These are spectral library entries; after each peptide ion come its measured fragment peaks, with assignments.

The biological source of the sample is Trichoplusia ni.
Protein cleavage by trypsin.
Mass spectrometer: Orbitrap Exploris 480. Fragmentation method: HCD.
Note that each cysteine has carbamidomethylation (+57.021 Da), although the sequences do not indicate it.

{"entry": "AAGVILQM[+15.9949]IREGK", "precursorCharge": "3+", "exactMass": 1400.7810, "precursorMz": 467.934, "x": [120.08, 129.10, 143.08, 177.89, 179.55, 190.32, 199.18, 200.10, 243.13, 302.88, 321.43, 334.59, 384.10, 430.72, 489.28, 495.77, 501.13, 552.32, 708.37, 749.39, 813.45, 877.45, 926.53, 1026.56, 1202.58, 1399.17, 1423.83, 1442.98], "intensity": [50, 100, 80, 29, 32, 30, 60, 33, 49, 30, 31, 28, 32, 28, 38, 58, 31, 62, 36, 37, 44, 53, 30, 36, 29, 29, 28, 32], "annotation": ["", "y1-H2O", "b2", "", "", "", "", "b3", "", "", "", "", "", "y7-NH3++", "y4", "y8++", "", "y9++", "", "y6", "y7-CH4SO", "y7", "y8-CH4SO", "", "", "", "", ""]}
Conf.: near certain, 99%

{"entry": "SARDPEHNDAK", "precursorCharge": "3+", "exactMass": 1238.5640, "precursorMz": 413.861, "x": [124.35, 127.92, 129.10, 130.09, 132.83, 140.72, 147.11, 215.61, 218.15, 349.12, 358.22, 383.19, 397.18, 430.20, 454.21, 479.88, 505.85, 511.72, 593.23, 628.30, 649.33, 656.30, 660.44, 688.92], "intensity": [12, 13, 100, 17, 13, 14, 43, 24, 54, 17, 25, 30, 35, 87, 16, 13, 16, 66, 18, 15, 16, 49, 15, 14], "annotation": ["", "", "y1-H2O", "y1-NH3", "", "", "y1", "b4++", "y2", "", "", "", "b7++", "b4", "b8++", "", "", "b9++", "int. PEHND", "a6", "", "b6", "", ""]}
Conf.: near certain, 99%

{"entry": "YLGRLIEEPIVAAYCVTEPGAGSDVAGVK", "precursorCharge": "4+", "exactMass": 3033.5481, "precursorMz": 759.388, "x": [120.08, 129.10, 133.04, 136.08, 143.12, 147.11, 155.08, 171.11, 173.13, 183.15, 199.18, 200.14, 201.12, 227.18, 228.13, 233.16, 261.16, 296.20, 314.21, 316.15, 341.22, 343.14, 375.20, 429.23, 430.19, 443.27, 479.25, 488.29, 536.30, 542.32, 592.84, 623.35, 642.37, 666.35, 677.89, 713.41, 716.45, 732.39, 803.43, 837.94, 838.44, 845.49, 860.45, 862.47, 863.47, 894.48, 894.99, 921.51, 957.50, 968.52, 974.53, 976.56, 1077.60, 1086.55, 1090.58, 1091.59, 1181.68, 1184.67, 1187.58, 1245.69, 1283.73, 1290.69, 1291.70, 1360.72], "intensity": [26, 20, 14, 41, 8, 13, 9, 9, 10, 11, 48, 9, 11, 22, 75, 8, 9, 11, 13, 12, 37, 11, 11, 9, 10, 11, 58, 11, 26, 9, 10, 22, 15, 10, 16, 11, 9, 23, 10, 18, 26, 11, 25, 47, 53, 9, 12, 11, 100, 9, 41, 14, 10, 9, 14, 20, 11, 23, 9, 38, 10, 23, 55, 14], "annotation": ["", "y1-H2O", "immonium C(cam)", "immonium Y", "", "y1", "", "", "", "", "", "", "", "", "int. VAG", "", "", "", "", "", "", "", "", "", "", "", "y11++", "", "b9++", "", "b10++", "", "b11++", "", "b12++", "b13++", "b6", "y8", "y9", "", "", "b7", "y10", "", "", "", "", "", "y11", "", "b8", "", "", "y12", "", "", "", "b10", "y13", "", "b11", "", "", ""]}
Conf.: very likely, 90%

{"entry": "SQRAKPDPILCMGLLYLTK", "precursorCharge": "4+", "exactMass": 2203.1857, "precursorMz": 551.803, "x": [129.10, 130.09, 133.04, 136.08, 141.10, 143.12, 147.11, 169.10, 171.11, 175.09, 183.15, 211.14, 213.09, 248.16, 275.08, 277.16, 284.20, 294.18, 324.23, 361.24, 390.24, 392.21, 423.23, 426.24, 440.74, 447.26, 472.22, 483.28, 497.28, 524.31, 539.82, 548.06, 553.82, 553.87, 560.35, 562.33, 563.29, 571.33, 577.30, 588.33, 619.84, 620.34, 633.84, 637.39, 671.32, 713.30, 717.91, 718.40, 727.87, 750.48, 777.42, 783.41, 785.34, 797.42, 797.92, 798.42, 807.50, 861.94, 862.95, 896.50, 933.51, 938.54, 976.01, 1004.55], "intensity": [30, 15, 83, 24, 22, 24, 39, 16, 11, 11, 37, 22, 9, 57, 12, 22, 17, 20, 14, 40, 9, 22, 10, 19, 25, 11, 13, 37, 77, 59, 35, 9, 100, 9, 9, 22, 15, 15, 15, 21, 12, 12, 74, 70, 15, 9, 12, 13, 40, 30, 18, 43, 10, 14, 20, 35, 84, 12, 24, 16, 21, 22, 11, 17], "annotation": ["y1-H2O", "y1-NH3", "immonium C(cam)", "immonium Y", "", "int. GL-CO", "y1", "", "int. GL", "", "int. PI-CO", "int. PI", "int. PD", "y2", "", "int. LY", "int. GLL", "", "int. PIL", "y3", "int. LLY", "b7++", "int. PDPI", "", "b8++", "int. GLLY", "", "", "b9++", "y4", "", "", "b10++", "", "", "", "", "b5", "", "", "", "", "b11++", "y5", "", "", "", "", "b13++", "y6", "", "b7", "", "", "", "", "y7", "", "", "", "", "y8", "", ""]}
Conf.: near certain, 99%

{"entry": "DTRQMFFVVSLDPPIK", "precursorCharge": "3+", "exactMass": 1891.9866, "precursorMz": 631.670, "x": [120.08, 127.05, 129.07, 129.10, 130.09, 136.08, 143.12, 145.06, 147.11, 171.11, 171.15, 173.13, 201.12, 219.15, 240.13, 249.12, 258.14, 276.16, 277.12, 308.20, 326.21, 357.25, 376.18, 390.18, 436.29, 449.72, 454.30, 463.71, 569.33, 604.29, 609.66, 615.30, 647.02, 675.38, 682.41, 706.23, 715.06, 751.35, 755.91, 756.43, 761.42, 769.44, 775.24, 778.83, 779.35, 783.03, 786.44, 791.84, 797.45, 802.44, 817.45, 822.11, 831.66, 835.46, 847.06, 866.27, 866.95, 868.51, 898.42, 926.42, 954.52, 967.59, 997.49, 1025.48], "intensity": [100, 4, 3, 12, 9, 35, 9, 3, 15, 6, 4, 6, 5, 3, 5, 9, 8, 3, 5, 4, 5, 7, 6, 4, 4, 3, 81, 4, 5, 3, 4, 3, 3, 3, 4, 3, 4, 4, 3, 4, 5, 30, 3, 3, 23, 3, 3, 3, 4, 4, 4, 3, 3, 4, 3, 3, 4, 20, 10, 38, 3, 4, 11, 21], "annotation": ["immonium F", "", "", "y1-H2O", "y1-NH3", "", "", "", "y1", "", "", "int. SL-CO", "int. SL", "", "", "", "", "", "", "int. PPI", "", "y3", "", "b6++", "y4-H2O", "", "y4", "b7++", "y5", "", "", "", "", "", "y6", "", "", "a6", "", "", "", "y7", "", "", "b6", "", "", "", "", "", "", "", "", "", "", "", "", "y8", "a7", "b7", "", "y9", "a8", "b8"]}
Conf.: near certain, 99%